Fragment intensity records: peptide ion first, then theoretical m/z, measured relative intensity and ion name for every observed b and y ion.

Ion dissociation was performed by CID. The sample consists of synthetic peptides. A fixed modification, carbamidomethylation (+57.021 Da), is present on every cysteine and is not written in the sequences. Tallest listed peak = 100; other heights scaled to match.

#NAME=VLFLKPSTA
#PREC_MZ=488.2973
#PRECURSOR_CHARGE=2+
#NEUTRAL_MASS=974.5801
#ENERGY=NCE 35
# m/z	Int. %	Annotation
191.1026	1	y2+
213.1598	33	b2+
278.1347	1	y3+
360.2282	12	b3+
375.1874	9	y4+
382.2211	18	y7++
393.2496	1	b7++
438.7631	4	y8++
443.7735	9	b8++
473.3122	12	b4+
503.2824	16	y5+
601.4072	5	b5+
616.3665	19	y6+
698.4600	1	b6+
763.4349	100	y7+
785.4920	1	b7+
876.5189	1	y8+
886.5397	2	b8+

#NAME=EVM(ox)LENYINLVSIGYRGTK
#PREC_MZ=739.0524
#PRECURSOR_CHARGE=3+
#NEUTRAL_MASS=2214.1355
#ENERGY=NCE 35
# m/z	Int. %	Annotation
229.1183	1	b2+
248.1605	1	y2+
305.1819	1	y3+
341.1876	1	y6++
376.1537	1	b3+
397.7296	1	y7++
441.2456	2	y8++
461.2831	1	y4+
489.2378	1	b4+
490.7798	1	y9++
547.3218	1	y10++
604.3433	6	y11++
618.2803	2	b5+
624.3464	1	y5+
660.8853	11	y12++
681.3679	2	y6+
732.3232	1	b6+
742.4170	1	y13++
794.4519	1	y7+
799.4385	91	y14++
863.9598	100	y15++
881.4839	2	y8+
895.3866	1	b7+
920.5018	79	y16++
955.9877	1	b16++
980.5524	1	y9+
984.4984	1	b17++
1035.0222	1	b18++
1043.5537	1	y18++
1093.6365	1	y10+
1122.5135	1	b9+
1207.6793	1	y11+
1235.5977	1	b10+
1320.7634	1	y12+

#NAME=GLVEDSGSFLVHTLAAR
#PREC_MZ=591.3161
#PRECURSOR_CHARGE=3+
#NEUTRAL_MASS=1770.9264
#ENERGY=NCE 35
# m/z	Int. %	Annotation
171.1128	2	b2+
175.1190	1	y1+
246.1561	1	y2+
266.1661	1	y5++
270.1812	13	b3+
317.1932	4	y3+
334.6956	2	y6++
384.2298	2	y7++
399.2238	7	b4+
430.2773	2	y4+
440.7718	4	y8++
514.2507	10	b5+
514.3060	10	y9++
531.3250	2	y5+
557.8220	4	y10++
601.2828	4	b6+
621.3117	2	b12++
629.8488	17	y12++
658.3043	2	b7+
668.3839	4	y6+
687.3622	43	y13++
728.3776	3	b14++
745.3363	1	b8+
751.8835	100	y14++
767.4523	2	y7+
799.4147	1	b16++
801.4177	52	y15++
857.9598	1	y16++
880.5363	1	y8+
892.4047	1	b9+
1005.4888	1	b10+
1027.6047	1	y9+
1104.5571	1	b11+
1114.6367	1	y10+
1171.6582	1	y11+
1258.6902	1	y12+
1342.6637	1	b13+
1373.7172	1	y13+

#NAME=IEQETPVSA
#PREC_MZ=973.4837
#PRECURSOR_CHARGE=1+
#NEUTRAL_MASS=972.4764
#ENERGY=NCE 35
# m/z	Int. %	Annotation
371.1925	3	b3+
373.2082	55	y4+
474.2558	19	y5+
500.2351	6	b4+
601.2828	80	b5+
603.2985	6	y6+
698.3356	11	b6+
731.3570	17	y7+
797.4039	100	b7+
860.3996	1	y8+
884.4360	77	b8+